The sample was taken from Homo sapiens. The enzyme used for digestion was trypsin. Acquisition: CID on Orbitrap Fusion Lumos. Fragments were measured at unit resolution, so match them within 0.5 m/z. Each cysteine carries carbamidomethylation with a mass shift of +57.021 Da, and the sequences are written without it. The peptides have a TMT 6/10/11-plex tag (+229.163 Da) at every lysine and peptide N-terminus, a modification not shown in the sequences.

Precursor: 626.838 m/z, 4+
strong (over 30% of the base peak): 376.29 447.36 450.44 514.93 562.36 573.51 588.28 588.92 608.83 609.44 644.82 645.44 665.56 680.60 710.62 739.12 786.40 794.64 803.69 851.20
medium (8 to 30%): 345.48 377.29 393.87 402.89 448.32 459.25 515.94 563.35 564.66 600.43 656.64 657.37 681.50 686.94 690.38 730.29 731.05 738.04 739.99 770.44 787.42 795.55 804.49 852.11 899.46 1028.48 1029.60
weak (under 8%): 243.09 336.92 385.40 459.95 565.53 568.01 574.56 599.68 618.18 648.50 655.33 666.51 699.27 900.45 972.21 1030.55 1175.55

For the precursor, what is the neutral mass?
2503.323 Da, calculated as (m/z − 1.00728) × 4.

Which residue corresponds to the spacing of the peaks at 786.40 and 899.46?
Taking the difference yields 113.06, in agreement with leucine or isoleucine (L/I), residue mass 113.08.

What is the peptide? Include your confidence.
* DPSQELEFIADILNQDAK	99%

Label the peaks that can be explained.
y1 (376.29); y2 (447.36); y3 (562.36); y4 (690.38); y5 (804.49); y5++ (402.89); y6++ (459.25); y8++ (573.51); y9++ (608.83); y10++ (665.56); y11++ (739.12); y12++ (803.69); b4 (657.37); b5 (786.40); b6 (899.46); b7 (1028.48); b8 (1175.55); b9++ (644.82); b10++ (680.60); b11++ (738.04); b12++ (794.64); b13++ (851.20); b15++ (972.21); y10-H2O++ (656.64); b5++ or y5-H2O++ (393.87); y1 iso1 (377.29); y2 iso1 (448.32); y3 iso1 (563.35); b6 iso1 (900.45)

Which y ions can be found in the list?
y1, y2, y3, y4, y5, y6, y8, y9, y10, y11 and y12.

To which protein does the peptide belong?
Protein farnesyltransferase/geranylgeranyltransferase type-1 subunit alpha (FNTA, P49354), residues 181 to 198.